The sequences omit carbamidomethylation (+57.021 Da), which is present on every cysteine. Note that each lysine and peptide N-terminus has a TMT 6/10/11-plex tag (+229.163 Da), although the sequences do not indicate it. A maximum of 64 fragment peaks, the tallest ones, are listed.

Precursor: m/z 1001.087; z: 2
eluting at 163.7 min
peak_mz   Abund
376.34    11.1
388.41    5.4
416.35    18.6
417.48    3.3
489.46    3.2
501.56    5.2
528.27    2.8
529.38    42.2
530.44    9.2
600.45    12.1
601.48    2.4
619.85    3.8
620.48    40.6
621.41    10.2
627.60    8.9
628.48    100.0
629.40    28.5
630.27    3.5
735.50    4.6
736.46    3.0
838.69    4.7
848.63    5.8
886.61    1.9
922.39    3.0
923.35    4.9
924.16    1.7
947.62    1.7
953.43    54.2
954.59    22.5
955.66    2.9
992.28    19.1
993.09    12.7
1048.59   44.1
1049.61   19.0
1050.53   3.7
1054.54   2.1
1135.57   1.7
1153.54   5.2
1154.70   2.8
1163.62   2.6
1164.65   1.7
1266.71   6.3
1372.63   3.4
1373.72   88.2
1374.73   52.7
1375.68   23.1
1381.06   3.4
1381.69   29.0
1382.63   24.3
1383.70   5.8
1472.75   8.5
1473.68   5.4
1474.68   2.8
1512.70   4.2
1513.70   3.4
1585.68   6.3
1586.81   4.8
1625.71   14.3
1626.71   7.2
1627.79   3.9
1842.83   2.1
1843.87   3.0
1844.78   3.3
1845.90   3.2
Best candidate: GELVPLDTVLDMIK (99%)
Mods: only the fixed ones
Elemental formula: C85[13C]8H159N17[15N]2O26S
Monoisotopic mass: 2000.1633 Da
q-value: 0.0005
Fragment matches:
  376.34 y1
  489.46 y2
  620.48 y3
  735.50 y4
  848.63 y5
  947.62 y6
  1048.59 y7
  1163.62 y8
  1373.72 y10
  1472.75 y11
  416.35 b2
  529.38 b3
  628.48 b4
  838.69 b6
  953.43 b7
  1054.54 b8
  1153.54 b9
  1266.71 b10
  1381.69 b11
  1512.70 b12
  1625.71 b13
  1135.57 b9-H2O
  600.45 a4
  992.28 prec-H2O 2+
  417.48 b2 iso1
  530.44 b3 iso1
  621.41 y3 iso1
  629.40 b4 iso1
  954.59 b7 iso1
  1049.61 y7 iso1
  1154.70 b9 iso1
  1164.65 y8 iso1
  1374.73 y10 iso1
  1382.63 b11 iso1
  1473.68 y11 iso1
  1513.70 b12 iso1
  1626.71 b13 iso1

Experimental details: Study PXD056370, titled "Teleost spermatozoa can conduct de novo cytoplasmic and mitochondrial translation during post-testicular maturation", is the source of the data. Sample origin: Sparus aurata. The protein sample was treated with trypsin for digestion. Fragmentation technique: CID. Fragment tolerance: 0.5 m/z.